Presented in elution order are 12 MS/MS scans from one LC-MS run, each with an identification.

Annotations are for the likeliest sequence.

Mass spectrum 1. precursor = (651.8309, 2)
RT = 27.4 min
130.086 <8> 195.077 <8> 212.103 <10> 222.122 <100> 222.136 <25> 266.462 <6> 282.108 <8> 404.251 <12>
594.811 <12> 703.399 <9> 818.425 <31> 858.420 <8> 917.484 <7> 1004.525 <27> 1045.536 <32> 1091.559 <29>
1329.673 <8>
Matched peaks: 818.425 (y7), 1091.559 (y10), 1004.525 (y9), 404.251 (y3), 594.811 (y11^2+), 212.103 (b2), 703.399 (y6), 282.108 (b3-17), 195.077 (b2-17), 130.086 (y1-17)
Sequence: NPSSVDEVAKEK (almost certain)
Protein's organism: Cajanus cajan

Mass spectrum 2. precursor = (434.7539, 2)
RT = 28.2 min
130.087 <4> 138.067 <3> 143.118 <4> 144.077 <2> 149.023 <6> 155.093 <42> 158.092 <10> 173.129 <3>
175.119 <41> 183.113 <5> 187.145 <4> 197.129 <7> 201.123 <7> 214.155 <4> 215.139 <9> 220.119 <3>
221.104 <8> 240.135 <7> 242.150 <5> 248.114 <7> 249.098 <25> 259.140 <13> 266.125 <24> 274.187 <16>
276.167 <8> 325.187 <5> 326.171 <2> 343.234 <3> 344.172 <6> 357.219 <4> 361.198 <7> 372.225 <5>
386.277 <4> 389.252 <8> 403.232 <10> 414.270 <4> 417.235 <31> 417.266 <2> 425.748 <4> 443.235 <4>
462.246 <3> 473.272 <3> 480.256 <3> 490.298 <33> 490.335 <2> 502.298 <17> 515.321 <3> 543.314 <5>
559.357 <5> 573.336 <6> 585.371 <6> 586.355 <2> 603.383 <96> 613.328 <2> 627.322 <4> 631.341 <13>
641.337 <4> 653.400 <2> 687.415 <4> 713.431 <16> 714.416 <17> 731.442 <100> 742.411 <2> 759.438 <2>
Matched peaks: 731.442 (y6), 603.383 (y5), 175.119 (y1), 490.298 (y4), 249.098 (b2-17), 266.125 (b2), 714.416 (y6-17), 713.431 (y6-18), 259.140 (y2-17), 158.092 (y1-17), 215.139 (internal LT), 389.252 (y3), 276.167 (y2), 248.114 (b2-18), 361.198 (b3-18), 197.129 (internal LT-18), 585.371 (y5-18), 242.150 (internal QL), 372.225 (y3-17), 187.145 (internal LT-28), 357.219 (y6-18^2+), 214.155 (internal QL-28), 425.748 (precursor-18^2+), 462.246 (b4-18), 473.272 (y4-17), 480.256 (b4), 586.355 (y5-17)
Sequence: HQLTLTR (almost certain)
Protein's organism: Cajanus cajan

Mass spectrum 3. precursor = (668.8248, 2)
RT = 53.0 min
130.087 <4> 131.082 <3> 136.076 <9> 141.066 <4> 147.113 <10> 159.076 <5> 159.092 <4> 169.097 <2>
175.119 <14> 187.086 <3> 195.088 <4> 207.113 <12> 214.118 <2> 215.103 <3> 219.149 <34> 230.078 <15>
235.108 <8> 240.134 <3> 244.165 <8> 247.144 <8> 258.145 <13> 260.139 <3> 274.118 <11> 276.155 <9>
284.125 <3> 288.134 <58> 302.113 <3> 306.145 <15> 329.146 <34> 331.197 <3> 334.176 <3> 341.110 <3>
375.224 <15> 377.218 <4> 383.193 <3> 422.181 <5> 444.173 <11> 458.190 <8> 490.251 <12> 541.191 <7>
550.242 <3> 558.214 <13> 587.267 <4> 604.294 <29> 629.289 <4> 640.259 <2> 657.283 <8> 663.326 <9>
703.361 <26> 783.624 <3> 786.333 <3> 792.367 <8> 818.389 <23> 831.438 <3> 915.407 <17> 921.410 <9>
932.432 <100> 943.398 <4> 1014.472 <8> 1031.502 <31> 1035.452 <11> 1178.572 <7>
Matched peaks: 932.432 (y8), 288.134 (b3-18), 219.149 (internal FV-28), 329.146 (internal VND), 1031.502 (y9), 604.294 (y5), 703.361 (y6), 818.389 (y7), 915.407 (y8-17), 375.224 (y3), 306.145 (b3), 230.078 (internal ND), 258.145 (y2-18), 207.113 (internal SF-28), 490.251 (y4), 444.173 (internal DVND), 147.113 (y1), 276.155 (y2), 247.144 (internal FV), 458.190 (internal NDVE), 235.108 (internal SF), 1014.472 (y9-17), 1178.572 (y10), 159.076 (b2), 130.087 (y1-17), 587.267 (y5-17), 141.066 (b2-18), 131.082 (a2), 334.176 (internal SFV), 215.103 (internal DV), 214.118 (internal VN)
Sequence: ASFVNDVNDVEK (almost certain)
Protein's organism: Cajanus cajan

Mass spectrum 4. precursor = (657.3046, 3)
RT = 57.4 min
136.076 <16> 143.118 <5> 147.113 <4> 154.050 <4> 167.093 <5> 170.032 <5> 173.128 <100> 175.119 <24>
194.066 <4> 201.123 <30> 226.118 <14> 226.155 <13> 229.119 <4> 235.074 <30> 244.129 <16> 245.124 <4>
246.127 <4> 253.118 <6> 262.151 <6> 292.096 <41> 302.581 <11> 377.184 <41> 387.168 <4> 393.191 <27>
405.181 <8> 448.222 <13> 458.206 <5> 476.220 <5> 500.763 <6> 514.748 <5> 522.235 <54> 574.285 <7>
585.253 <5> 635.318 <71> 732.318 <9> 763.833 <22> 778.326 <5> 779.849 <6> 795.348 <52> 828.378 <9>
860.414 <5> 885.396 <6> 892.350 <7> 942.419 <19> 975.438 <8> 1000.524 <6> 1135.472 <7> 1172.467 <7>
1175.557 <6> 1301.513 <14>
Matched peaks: 173.128 (a2), 635.318 (y5), 522.235 (y4), 795.348 (y6), 201.123 (b2), 393.191 (y3), 175.119 (y1), 763.833 (y12^2+), 942.419 (y7), 244.129 (internal DK), 1301.513 (y10), 226.155 (internal KP), 732.318 (internal PKEDDF), 1172.467 (y9), 262.151 (y2), 1175.557 (b10), 885.396 (y14^2+), 778.326 (y6-17), 585.253 (internal PKEDD), 514.748 (b9^2+), 245.124 (y2-17), 229.119 (internal LD)
Sequence: SLDKPKEDDFC(+57.02)LEMSR (almost certain)
Protein's organism: Cajanus cajan

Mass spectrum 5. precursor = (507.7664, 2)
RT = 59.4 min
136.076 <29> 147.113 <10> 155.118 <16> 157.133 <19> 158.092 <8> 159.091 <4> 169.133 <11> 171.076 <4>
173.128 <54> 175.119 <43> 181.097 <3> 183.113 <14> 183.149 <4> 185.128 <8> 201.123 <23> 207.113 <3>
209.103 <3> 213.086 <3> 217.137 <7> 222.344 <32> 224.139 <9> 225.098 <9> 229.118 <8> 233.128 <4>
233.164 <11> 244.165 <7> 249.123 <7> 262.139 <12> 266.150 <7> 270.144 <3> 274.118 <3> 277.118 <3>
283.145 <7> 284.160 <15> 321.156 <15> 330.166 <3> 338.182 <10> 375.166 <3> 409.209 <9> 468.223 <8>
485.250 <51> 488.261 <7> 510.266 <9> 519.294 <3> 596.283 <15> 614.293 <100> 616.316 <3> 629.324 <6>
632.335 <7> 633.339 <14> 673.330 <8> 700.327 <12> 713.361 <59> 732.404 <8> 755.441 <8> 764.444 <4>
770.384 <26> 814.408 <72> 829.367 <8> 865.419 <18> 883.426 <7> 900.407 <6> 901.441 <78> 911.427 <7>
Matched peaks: 614.293 (y4), 901.441 (y7), 814.408 (y6), 713.361 (y5), 173.128 (a2), 485.250 (y3), 175.119 (y1), 136.076 (imm Y), 201.123 (b2), 284.160 (b3-18), 321.156 (y2-17), 596.283 (y4-18), 183.113 (b2-18), 338.182 (y2), 468.223 (y3-17), 158.092 (y1-17), 229.118 (internal VE), 883.426 (y7-18), 249.123 (internal EF-28), 330.166 (internal TVE), 277.118 (internal EF)
Sequence: LSTVEFYR (almost certain)
Protein's organism: Cajanus cajan
Probably co-isolated: LAEGSFFDK [z=2] - 147.113 (y1), 185.128 (b2), 262.139 (y2), 409.209 (y3), 700.327 (y6), 829.367 (y7), 900.407 (y8)

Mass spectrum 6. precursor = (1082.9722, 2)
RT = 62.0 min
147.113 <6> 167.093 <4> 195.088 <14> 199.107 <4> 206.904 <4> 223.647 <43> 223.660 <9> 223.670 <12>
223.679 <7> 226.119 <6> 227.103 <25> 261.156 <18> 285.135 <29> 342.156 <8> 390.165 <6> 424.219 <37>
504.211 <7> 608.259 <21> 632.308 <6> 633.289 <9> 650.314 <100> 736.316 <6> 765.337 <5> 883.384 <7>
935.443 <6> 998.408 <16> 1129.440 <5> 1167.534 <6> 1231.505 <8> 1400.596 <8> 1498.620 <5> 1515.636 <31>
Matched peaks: 650.314 (y5), 424.219 (y3), 1515.636 (b13), 285.135 (b2), 227.103 (internal PE), 608.259 (b5), 261.156 (y2), 998.408 (b8), 195.088 (internal HG), 633.289 (y5-17), 1400.596 (b12), 342.156 (b3), 883.384 (b7), 504.211 (internal PEYN), 147.113 (y1), 736.316 (b6), 1167.534 (y10), 935.443 (y8), 632.308 (y5-18), 390.165 (internal PEY), 765.337 (y6), 199.107 (internal PE-28), 167.093 (internal HG-28)
Sequence: FHGHEQFDMTGLDPEYNK (almost certain)
Protein's organism: Cajanus cajan

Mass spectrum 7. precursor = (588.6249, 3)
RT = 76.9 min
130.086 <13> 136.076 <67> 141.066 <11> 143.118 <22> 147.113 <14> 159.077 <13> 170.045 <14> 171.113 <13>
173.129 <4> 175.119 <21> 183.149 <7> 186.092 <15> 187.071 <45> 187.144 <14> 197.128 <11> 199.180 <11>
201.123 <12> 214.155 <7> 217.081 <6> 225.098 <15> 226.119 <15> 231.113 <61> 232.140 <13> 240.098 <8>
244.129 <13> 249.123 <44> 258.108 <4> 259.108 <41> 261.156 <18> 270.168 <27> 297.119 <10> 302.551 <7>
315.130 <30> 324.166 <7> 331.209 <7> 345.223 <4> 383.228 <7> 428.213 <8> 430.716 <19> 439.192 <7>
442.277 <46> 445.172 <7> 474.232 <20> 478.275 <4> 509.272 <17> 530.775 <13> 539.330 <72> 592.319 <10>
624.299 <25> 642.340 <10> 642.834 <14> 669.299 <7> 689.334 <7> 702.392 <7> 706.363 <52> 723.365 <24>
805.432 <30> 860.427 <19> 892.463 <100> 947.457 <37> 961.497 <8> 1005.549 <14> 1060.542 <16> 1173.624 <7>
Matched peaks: 249.123 (a2), 259.108 (b2-18), 947.457 (y8), 315.130 (internal GEQ), 624.299 (y5), 723.365 (y6), 474.232 (y8^2+), 430.716 (y7^2+), 860.427 (y7), 261.156 (y2), 509.272 (y4), 1060.542 (y9), 147.113 (y1), 642.834 (y11-17^2+), 530.775 (y9^2+), 244.129 (y2-17), 130.086 (y1-17), 297.119 (internal GEQ-18), 642.340 (y11-18^2+), 428.213 (internal GEQL), 324.166 (internal SHV), 439.192 (internal SHVD), 1173.624 (y10), 445.172 (b4-18)
Sequence: EFGEQLISHVDTFNK (almost certain)

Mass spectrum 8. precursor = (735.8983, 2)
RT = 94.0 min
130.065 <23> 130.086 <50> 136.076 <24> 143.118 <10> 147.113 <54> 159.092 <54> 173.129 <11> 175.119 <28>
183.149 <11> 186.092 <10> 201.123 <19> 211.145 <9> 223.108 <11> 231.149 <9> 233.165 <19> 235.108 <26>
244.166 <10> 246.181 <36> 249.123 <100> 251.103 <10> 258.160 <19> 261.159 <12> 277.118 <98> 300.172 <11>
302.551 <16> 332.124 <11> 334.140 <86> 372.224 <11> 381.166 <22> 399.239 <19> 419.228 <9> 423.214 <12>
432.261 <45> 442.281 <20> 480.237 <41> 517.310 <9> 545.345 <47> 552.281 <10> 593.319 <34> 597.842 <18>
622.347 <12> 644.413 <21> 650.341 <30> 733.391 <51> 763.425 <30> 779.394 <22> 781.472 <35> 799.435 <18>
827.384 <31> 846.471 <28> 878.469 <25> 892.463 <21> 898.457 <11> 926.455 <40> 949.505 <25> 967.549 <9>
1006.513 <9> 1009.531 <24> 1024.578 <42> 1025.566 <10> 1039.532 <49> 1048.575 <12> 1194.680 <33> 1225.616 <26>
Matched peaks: 249.123 (a2), 277.118 (b2), 334.140 (b3), 147.113 (y1), 159.092 (imm W), 130.086 (y1-17), 1039.532 (b9), 545.345 (y4), 432.261 (y3), 1024.578 (y8), 480.237 (internal GWHV), 926.455 (b8), 246.181 (y2), 781.472 (y6), 1194.680 (y10), 827.384 (b7), 1225.616 (b10), 381.166 (internal GWH), 644.413 (y5), 399.239 (internal VIW), 597.842 (y10^2+), 423.214 (internal WHV), 300.172 (internal IW), 898.457 (a8), 967.549 (y7)
Sequence: FEGLGWHVIWVK (almost certain)
Protein's organism: Cajanus cajan

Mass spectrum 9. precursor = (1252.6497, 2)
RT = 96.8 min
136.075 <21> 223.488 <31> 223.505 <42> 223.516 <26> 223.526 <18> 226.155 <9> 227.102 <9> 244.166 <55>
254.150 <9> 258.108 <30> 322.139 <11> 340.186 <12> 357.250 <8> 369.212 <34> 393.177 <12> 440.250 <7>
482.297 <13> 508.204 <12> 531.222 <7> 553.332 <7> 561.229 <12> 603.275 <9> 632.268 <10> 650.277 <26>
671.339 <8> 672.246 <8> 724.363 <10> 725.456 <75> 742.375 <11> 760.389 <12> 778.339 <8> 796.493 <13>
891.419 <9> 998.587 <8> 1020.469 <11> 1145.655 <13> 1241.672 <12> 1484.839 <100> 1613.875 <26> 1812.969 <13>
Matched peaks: 1484.839 (y14), 725.456 (y7), 244.166 (y2), 369.212 (internal APSL), 258.108 (internal QE), 1613.875 (y15), 136.075 (imm Y), 1145.655 (y11), 1812.969 (y17), 482.297 (internal PSLAI), 796.493 (y8), 340.186 (internal PEL), 393.177 (internal TGYA), 1020.469 (b10), 322.139 (internal TGY), 227.102 (internal EP), 891.419 (b9), 603.275 (b6-18), 254.150 (b3-18), 226.155 (y2-18), 998.587 (y10), 357.250 (y3)
Sequence: ITGYADAAQEPELFTTAPSLAIPK (highly likely)
Protein's organism: Cajanus cajan

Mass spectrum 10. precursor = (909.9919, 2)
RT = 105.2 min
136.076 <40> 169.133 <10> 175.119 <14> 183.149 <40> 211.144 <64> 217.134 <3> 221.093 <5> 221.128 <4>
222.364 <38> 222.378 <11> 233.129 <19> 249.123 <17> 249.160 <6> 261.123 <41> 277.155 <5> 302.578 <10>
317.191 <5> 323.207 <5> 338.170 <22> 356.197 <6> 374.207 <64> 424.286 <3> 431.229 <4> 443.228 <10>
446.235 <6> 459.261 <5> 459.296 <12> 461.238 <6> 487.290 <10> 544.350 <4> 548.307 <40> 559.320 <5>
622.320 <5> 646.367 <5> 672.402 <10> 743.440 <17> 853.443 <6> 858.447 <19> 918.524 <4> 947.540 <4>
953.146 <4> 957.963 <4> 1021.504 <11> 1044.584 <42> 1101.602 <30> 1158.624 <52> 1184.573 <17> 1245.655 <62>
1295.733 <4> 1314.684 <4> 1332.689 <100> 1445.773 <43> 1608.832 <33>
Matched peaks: 1332.689 (y14), 374.207 (b3), 211.144 (b2), 1245.655 (y13), 1158.624 (y12), 1445.773 (y15), 1044.584 (y10), 261.123 (internal PY), 183.149 (a2), 136.076 (imm Y), 1608.832 (y16), 1101.602 (y11), 233.129 (internal PY-28), 743.440 (y7), 175.119 (y1), 459.296 (a4), 672.402 (y6), 487.290 (b4), 356.197 (b3-18), 853.443 (y17^2+), 249.160 (internal YL-28), 446.235 (y4), 461.238 (internal PYLS), 317.191 (y3), 559.320 (y5), 277.155 (internal YL), 1314.684 (y14-18)
Sequence: LPYLSSGGPGFALLEAAR (almost certain)
Protein's organism: Cajanus cajan
Probably co-isolated: VWPGPVYYPDFLNPR [z=2] - 646.367 (y5), 858.447 (y7), 1021.504 (y8), 1184.573 (y9)

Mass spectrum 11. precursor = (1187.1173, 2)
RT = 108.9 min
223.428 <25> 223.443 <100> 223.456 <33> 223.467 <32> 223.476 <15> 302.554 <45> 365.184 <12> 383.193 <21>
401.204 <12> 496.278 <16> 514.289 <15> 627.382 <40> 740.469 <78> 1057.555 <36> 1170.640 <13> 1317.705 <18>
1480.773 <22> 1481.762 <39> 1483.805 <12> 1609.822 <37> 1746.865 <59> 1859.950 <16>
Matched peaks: 740.469 (y6), 1746.865 (b15), 1609.822 (y13), 1057.555 (y9), 1480.773 (y12), 383.193 (b4-18), 1317.705 (y11), 1859.950 (y15), 496.278 (b5-18), 514.289 (b5), 1170.640 (y10), 401.204 (b4)
Sequence: EAVTIIHEYFLSDDIPELIR (almost certain)
Protein's organism: Cajanus cajan

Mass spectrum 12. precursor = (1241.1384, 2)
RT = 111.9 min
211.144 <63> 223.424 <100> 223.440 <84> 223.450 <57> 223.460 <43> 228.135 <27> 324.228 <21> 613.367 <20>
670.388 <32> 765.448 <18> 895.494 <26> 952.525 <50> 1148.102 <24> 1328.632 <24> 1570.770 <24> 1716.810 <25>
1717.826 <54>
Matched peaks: 952.525 (y9), 670.388 (y6), 228.135 (b2), 895.494 (y8), 1716.810 (y15), 324.228 (internal PLI), 613.367 (y5), 765.448 (b7)
Sequence: LNVDPLIFELDEMGPQGPQLQK (highly likely)
Protein's organism: Cajanus cajan

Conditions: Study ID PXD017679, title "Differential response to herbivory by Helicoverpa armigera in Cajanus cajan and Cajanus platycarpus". Taxon: Cajanus cajan. Leaf protein extraction, FASP digestion with trypsin, C18 stage-tip cleanup, LC-MS/MS on Q Exactive HF. Conditions of this sample: material: leaf. Protein cleavage by trypsin. Spectra were acquired on Q Exactive HF.